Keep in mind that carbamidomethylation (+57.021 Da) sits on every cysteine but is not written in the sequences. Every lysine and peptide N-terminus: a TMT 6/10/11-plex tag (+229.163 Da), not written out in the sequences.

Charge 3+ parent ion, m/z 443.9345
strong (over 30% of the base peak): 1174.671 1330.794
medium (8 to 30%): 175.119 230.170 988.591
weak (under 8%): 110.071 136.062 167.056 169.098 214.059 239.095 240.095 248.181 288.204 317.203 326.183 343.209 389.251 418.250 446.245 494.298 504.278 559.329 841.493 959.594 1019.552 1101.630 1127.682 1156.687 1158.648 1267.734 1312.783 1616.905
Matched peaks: 230.170 cleaved tag; 175.119 y1; 446.245 b2; 494.298 b5++; 326.183 y3-NH3; 418.250 a2; 317.203 b1; 343.209 y3
Leading candidate: SEPSKPAR, probability 90%
Mods: only the fixed ones | Elemental formula: C52[13C]8H102N14[15N]2O17 | Precursor mass error: -0.1 ppm | Matched intensity: 16% | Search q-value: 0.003 | Neutral mass: 1328.782 Da

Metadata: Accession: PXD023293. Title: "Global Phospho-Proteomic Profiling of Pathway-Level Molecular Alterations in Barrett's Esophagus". Taxonomy: Homo sapiens. Recorded for this sample: material: esophageal biopsy; multiplexed: Barrett's esophagus, paired adjacent normal and non-Barrett's control biopsies. The peptides result from digestion with trypsin. Data acquired on Q Exactive HF-X. Where isotope peaks gave a fragment's charge, it was converted to its singly charged m/z.